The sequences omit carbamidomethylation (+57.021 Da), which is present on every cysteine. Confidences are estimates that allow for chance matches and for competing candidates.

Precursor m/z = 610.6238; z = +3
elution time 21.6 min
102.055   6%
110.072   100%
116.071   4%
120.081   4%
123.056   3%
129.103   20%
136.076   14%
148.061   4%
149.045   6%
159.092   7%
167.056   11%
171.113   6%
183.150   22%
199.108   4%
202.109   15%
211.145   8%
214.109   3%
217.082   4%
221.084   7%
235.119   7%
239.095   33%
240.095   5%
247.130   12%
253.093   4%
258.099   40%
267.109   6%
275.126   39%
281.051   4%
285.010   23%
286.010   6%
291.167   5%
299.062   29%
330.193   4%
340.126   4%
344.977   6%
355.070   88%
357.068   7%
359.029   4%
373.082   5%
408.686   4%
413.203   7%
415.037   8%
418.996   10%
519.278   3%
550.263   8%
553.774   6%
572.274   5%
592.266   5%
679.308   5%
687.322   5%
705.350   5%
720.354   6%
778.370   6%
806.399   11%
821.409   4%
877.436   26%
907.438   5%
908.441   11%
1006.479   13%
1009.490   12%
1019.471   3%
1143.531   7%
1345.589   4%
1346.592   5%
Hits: {"HHPISDHEATLRCWA": "weak", "HHPLSDHEATLRCWA": "weak"}
The I/L forms fit the peaks equally well.
Neutral mass: 1828.850 Da
Annotated peaks, assuming the first:
mz,ion
102.055,imm(E)
110.072,imm(H)
159.092,imm(W)
247.130,a2
275.126,b2
340.126,SDH internal
413.203,PISD internal
550.263,PISDH internal
572.274,y9++
592.266,y4
679.308,PISDHE internal
687.322,b6
705.350,y5
778.370,y13++
806.399,y6
877.436,y7
1006.479,y8
1143.531,y9
1345.589,y11
1346.592,y11 isotope

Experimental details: Sampled organism(s): Homo sapiens. Sample details: strain: EBV-transformed B-lymphoblastoid cell line; material: cells; medium: RPMI with 10% fetal calf serum; extract: HLA-DQ bound peptides, anti-DQ affinity purification and acid elution; method: nano-LC C18, Q Exactive data-dependent acquisition, positive mode. Fragmentation was done with HCD.